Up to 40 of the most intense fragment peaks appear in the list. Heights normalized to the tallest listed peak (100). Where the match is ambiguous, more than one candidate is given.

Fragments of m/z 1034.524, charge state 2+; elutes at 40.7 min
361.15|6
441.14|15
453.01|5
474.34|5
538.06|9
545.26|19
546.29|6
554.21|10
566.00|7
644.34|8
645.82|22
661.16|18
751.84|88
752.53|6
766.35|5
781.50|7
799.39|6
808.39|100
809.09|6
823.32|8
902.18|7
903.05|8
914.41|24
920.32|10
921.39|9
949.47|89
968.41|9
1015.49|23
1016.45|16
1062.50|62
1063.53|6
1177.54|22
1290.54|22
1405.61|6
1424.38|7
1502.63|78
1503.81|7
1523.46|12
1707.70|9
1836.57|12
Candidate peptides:
1. (-17.03)-QEPDIPDLDLPAHVAIEGR (secure, 99%)
Modified residues: cyclisation to pyroglutamate on the N-terminus | Explained intensity: 81% | Bond coverage: 14 of 18 | Source protein: DNA polymerase sliding clamp (pcn, Q9HN45) | Protein positions: 118-136 | Measured neutral mass: 2067.033 Da | Order not fixed by the main ion series: Q1-E2, P3-D4, P11-A12, G18-R19
Peak annotations:
808.39: y15^2
949.47: y9
751.84: y14^2
1502.63: y14
1062.50: y10
914.41: y17^2
1290.54: y12
645.82: y12^2
1177.54: y11
545.26: y5
1523.46: b14
1836.57: b17
538.06: a5
1707.70: b16
644.34: y6
1424.38: b13
566.00: b5
781.50: y7
1503.81: y14 13C
546.29: y5 13C
799.39: y15-H2O^2
361.15: y3
1405.61: y13
1063.53: y10 13C
453.01: b4
474.34: y4

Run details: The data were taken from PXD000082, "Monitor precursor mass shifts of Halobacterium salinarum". Species in the dataset: Halobacterium salinarum and Homo sapiens. Sample conditions: strain: NRC-1; material: gas vesicle-depleted cell lysate; medium: complex Halobacterium medium with trace metals (CM+). Digest: trypsin. Peptides were fragmented with CID and the spectra were recorded on LTQ Orbitrap. Fragment masses are of low resolution, good to about 0.5 m/z.